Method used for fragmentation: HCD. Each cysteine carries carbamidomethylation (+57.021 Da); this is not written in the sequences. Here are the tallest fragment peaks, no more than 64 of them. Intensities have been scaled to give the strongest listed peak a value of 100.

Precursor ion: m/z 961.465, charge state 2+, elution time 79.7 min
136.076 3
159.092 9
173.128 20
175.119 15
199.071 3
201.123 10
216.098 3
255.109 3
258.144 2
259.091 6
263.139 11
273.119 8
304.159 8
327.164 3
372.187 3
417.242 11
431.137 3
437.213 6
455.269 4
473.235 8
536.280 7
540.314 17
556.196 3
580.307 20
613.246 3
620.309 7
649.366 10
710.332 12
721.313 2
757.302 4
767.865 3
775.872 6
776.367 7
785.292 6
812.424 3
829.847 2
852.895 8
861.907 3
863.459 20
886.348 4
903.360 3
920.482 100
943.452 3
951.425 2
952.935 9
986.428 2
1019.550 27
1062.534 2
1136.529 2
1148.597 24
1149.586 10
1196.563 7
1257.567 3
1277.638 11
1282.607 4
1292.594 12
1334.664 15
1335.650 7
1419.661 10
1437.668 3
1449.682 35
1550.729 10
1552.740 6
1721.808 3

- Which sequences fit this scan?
  1) SIGNTN[Deamidated]GEEVGPSVYLER (very high)

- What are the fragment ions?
  136.076 (imm Y), 173.128 (a_2+), 175.119 (y_1+), 201.123 (b_2+), 216.098 (internal NT), 255.109 (internal GNT-H2O), 258.144 (b_3+), 259.091 (internal EE), 263.139 (internal VY), 273.119 (internal GNT), 304.159 (y_2+), 372.187 (b_4+), 417.242 (y_3+), 431.137 (internal N[Deamidated]GEE), 473.235 (b_5+), 580.307 (y_4+), 757.302 (b_8-NH3+), 775.872 (y_14++), 776.367 (y_14++ isotope), 852.895 (y_16-NH3++), 863.459 (y_7+), 886.348 (b_9-NH3+), 903.360 (b_9+), 920.482 (y_8+), 952.935 (parent-NH3++), 1019.550 (y_9+), 1148.597 (y_10+), 1277.638 (y_11+), 1334.664 (y_12+), 1449.682 (y_13+), 1550.729 (y_14+), 1721.808 (y_16+)